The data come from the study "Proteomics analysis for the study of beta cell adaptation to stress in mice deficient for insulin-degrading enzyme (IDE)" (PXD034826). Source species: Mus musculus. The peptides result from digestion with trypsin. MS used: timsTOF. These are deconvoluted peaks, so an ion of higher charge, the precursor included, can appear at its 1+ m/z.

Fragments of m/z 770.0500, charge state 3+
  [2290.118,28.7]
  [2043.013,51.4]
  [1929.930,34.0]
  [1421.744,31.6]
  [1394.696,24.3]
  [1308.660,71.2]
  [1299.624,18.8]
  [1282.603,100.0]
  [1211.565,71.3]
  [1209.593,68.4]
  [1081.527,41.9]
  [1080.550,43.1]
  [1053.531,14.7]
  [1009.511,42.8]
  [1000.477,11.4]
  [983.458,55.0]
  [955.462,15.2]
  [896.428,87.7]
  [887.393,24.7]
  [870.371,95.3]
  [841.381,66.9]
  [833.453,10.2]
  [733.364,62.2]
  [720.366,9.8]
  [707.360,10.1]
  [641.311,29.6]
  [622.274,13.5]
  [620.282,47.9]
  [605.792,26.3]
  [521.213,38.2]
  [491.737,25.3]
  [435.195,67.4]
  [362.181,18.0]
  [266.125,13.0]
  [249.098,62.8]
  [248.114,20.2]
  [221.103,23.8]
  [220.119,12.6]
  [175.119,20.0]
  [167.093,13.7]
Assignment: QHLC(+57.02)GPH(+57.02)LVEALYLVC(+57.02)GER, probability 70% or other, probability 30%
Precursor neutral mass: 2307.128 Da
Fragment matches: 175.119: y1 | 248.114: b2-H2O | 249.098: b2-NH3 | 266.125: b2 | 362.181: b3-NH3 | 435.195: b7-H2O^2 | 491.737: b8-H2O^2 | 521.213: y4 | 605.792: b10-H2O^2 | 620.282: y5 | 641.311: b11-H2O^2 | 733.364: y6 | 870.371: b7-NH3 | 887.393: b7 | 896.428: y7 | 983.458: b8-NH3 | 1000.477: b8 | 1009.511: y8 | 1080.550: y9 | 1081.527: b9-H2O | 1209.593: y10 | 1211.565: b10-NH3 | 1282.603: b11-NH3 | 1299.624: b11 | 1308.660: y11 | 1394.696: b12-H2O | 1421.744: y12 | 1929.930: y16 | 2043.013: y17